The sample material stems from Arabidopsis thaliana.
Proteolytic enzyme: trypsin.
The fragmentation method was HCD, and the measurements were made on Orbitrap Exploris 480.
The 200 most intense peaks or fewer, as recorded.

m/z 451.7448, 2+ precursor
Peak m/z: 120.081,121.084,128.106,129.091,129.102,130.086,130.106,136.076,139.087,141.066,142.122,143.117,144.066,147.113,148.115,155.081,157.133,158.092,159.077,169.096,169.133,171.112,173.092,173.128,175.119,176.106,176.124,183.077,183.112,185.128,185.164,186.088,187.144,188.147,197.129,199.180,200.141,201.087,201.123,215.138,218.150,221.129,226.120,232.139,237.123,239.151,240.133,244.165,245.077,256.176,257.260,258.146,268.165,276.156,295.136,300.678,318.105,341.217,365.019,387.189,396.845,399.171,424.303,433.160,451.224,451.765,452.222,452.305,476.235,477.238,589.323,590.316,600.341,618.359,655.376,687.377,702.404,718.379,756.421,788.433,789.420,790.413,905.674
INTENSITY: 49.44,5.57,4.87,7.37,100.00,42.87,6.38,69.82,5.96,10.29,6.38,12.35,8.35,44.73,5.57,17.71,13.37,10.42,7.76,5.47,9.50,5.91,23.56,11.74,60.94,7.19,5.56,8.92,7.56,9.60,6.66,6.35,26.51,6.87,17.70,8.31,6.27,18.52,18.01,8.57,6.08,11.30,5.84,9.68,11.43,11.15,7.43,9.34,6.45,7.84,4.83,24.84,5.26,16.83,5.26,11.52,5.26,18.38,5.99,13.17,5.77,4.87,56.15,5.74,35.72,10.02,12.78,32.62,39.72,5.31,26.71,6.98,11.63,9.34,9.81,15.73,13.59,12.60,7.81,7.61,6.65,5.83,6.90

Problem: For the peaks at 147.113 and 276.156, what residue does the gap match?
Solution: Observed 129.043, residue mass 129.043, matched to glutamate (E).

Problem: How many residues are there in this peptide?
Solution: 8 residues.

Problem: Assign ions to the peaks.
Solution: y1 +K at 147.113, y2 +E at 276.156, y4 +AE at 476.235, y5 +L at 589.323, y6 +L at 702.404, b2 +EA at 201.087, y1-H2O at 129.102, y1-NH3 at 130.086, y2-H2O at 258.146, y3-H2O at 387.189, y7-NH3 at 756.421, b2-H2O at 183.077, a2 at 173.092, y1-H2O 13C at 130.106, y1 13C at 148.115, y4 13C at 477.238

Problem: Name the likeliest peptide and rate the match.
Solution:
- EALLAEEK - confident

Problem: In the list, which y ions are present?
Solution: y1, y2, y4, y5 and y6.